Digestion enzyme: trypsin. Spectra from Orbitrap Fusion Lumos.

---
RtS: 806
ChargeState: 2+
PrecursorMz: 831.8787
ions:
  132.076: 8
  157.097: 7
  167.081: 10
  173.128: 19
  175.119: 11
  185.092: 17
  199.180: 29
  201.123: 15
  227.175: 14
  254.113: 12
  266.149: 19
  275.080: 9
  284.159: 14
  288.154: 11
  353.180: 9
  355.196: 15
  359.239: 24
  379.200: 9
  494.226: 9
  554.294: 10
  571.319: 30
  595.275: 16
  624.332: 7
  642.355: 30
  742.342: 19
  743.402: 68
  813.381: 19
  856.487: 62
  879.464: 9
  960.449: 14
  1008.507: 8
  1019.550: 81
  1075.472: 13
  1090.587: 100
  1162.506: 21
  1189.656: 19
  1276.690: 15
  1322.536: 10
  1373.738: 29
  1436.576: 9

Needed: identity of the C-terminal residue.
Lysine, K.

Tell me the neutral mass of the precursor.
The m/z less the proton mass (1.00728), all multiplied by 2, is 1661.743 Da.

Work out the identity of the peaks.
379.200: y3
494.226: y4
595.275: y5
742.342: y6
813.381: y7
960.449: y8
1075.472: y9
1162.506: y10
1322.536: y11
1436.576: y12
227.175: b2
199.180: a2

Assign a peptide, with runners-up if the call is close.
1. LLNC[+57.0215]SDFAFTDMTK, probability 99%

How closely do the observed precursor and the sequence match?
Against the calculated m/z of 831.8787, the error is 0.0 ppm.